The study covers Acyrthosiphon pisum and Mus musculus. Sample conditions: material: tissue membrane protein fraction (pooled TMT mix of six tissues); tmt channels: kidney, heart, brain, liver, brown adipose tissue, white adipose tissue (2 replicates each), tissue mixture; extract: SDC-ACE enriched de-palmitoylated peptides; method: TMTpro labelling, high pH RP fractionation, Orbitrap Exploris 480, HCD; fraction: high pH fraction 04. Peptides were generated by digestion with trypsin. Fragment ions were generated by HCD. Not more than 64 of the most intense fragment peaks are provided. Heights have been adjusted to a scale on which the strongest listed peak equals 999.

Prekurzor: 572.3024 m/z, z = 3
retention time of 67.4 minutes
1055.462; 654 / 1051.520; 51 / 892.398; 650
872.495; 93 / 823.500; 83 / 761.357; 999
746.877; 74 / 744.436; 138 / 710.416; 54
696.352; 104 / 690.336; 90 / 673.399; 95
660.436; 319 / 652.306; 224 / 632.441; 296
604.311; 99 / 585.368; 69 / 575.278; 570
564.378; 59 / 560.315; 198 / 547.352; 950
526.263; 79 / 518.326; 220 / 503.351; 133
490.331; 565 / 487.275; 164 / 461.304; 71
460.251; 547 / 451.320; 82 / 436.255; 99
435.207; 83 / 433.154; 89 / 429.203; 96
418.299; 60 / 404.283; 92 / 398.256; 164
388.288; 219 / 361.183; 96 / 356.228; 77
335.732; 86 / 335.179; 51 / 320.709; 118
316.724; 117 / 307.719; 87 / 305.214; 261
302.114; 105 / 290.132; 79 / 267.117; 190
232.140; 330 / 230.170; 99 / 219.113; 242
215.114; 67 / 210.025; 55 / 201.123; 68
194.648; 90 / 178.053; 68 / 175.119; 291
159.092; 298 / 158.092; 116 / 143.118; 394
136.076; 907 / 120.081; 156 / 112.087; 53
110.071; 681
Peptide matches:
#1 GK(tmtpro)GIYMWDVEGR 99%
PTMs: a TMTpro tag on K2 | Calculated mass: 1713.8833 Da | Mass error: +1.2 ppm | Explained intensity: 60% | Bonds covered: 10 of 11 | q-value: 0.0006 | From protein: Ornithine aminotransferase, mitochondrial (Oat, P29758) | Protein positions: 65-76 | Organism: Mus musculus | Measured neutral mass: 1713.885 Da
Ions assigned:
- imm(R-NH3), 112.087
- imm(Y), 136.076
- y1-NH3, 158.092
- imm(W), 159.092
- y1, 175.119
- y2-NH3, 215.114
- y2, 232.140
- int(WD), 302.114
- intact tag, 305.214
- y3, 361.183
- int(MWD), 433.154
- y4, 460.251
- b2, 490.331
- b3, 547.352
- y5, 575.278
- a4, 632.441
- b4, 660.436
- y6, 761.357
- b5, 823.500
- y7, 892.398
- y8, 1055.462